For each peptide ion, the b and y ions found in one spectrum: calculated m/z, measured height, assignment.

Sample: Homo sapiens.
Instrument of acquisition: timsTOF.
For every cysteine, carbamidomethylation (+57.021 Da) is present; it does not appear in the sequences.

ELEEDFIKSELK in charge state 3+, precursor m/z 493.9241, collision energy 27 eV
m/z=359.229 y=73.14 label=y6²⁺, m/z=490.277 y=100.00 label=y8²⁺, m/z=554.798 y=60.45 label=y9²⁺, m/z=604.366 y=76.12 label=y5, m/z=619.319 y=65.67 label=y10²⁺, m/z=717.451 y=53.71 label=y6, m/z=763.314 y=20.15 label=b6, m/z=864.519 y=67.19 label=y7
m/z=979.546 y=32.84 label=y8, m/z=1108.589 y=32.84 label=y9

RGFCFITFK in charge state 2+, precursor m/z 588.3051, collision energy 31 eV
m/z=294.181 y=54.30 label=y2, m/z=395.229 y=57.42 label=y3, m/z=521.229 y=66.65 label=b4, m/z=655.381 y=25.32 label=y5, m/z=668.297 y=48.75 label=b5, m/z=781.381 y=78.42 label=b6, m/z=815.412 y=63.57 label=y6, m/z=882.429 y=69.78 label=b7
m/z=1019.502 y=25.93 label=y8, m/z=1029.497 y=100.00 label=b8

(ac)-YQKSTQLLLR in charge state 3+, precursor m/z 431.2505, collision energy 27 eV
m/z=288.203 y=25.27 label=y2, m/z=389.690 y=7.62 label=b6²⁺, m/z=401.287 y=91.89 label=y3, m/z=446.232 y=5.93 label=b7²⁺, m/z=514.371 y=100.00 label=y4, m/z=543.835 y=7.20 label=y9²⁺, m/z=549.267 y=2.54 label=b4, m/z=650.314 y=7.76 label=b5
m/z=778.373 y=76.27 label=b6, m/z=891.457 y=14.75 label=b7, m/z=1004.541 y=4.73 label=b8

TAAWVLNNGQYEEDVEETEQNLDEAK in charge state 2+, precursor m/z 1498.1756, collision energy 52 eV
m/z=347.193 y=51.37 label=y3, m/z=529.277 y=63.09 label=b5, m/z=575.304 y=65.77 label=y5, m/z=689.346 y=100.00 label=y6, m/z=756.404 y=33.33 label=b7, m/z=817.405 y=66.65 label=y7, m/z=870.447 y=37.84 label=b8, m/z=946.448 y=39.65 label=y8
m/z=1047.495 y=43.24 label=y9, m/z=1055.527 y=34.23 label=b10, m/z=1404.649 y=29.74 label=y12, m/z=1476.675 y=53.17 label=b13, m/z=1648.718 y=63.96 label=y14

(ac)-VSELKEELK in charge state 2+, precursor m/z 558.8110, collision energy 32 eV
m/z=229.118 y=24.15 label=b2, m/z=260.197 y=45.92 label=y2, m/z=358.161 y=100.00 label=b3, m/z=389.239 y=45.58 label=y3, m/z=471.245 y=37.08 label=b4, m/z=518.282 y=65.62 label=y4, m/z=646.377 y=29.93 label=y5, m/z=728.383 y=33.33 label=b6
m/z=759.461 y=21.09 label=y6, m/z=857.425 y=45.58 label=b7, m/z=888.504 y=17.00 label=y7, m/z=970.509 y=23.47 label=b8, m/z=975.536 y=29.25 label=y8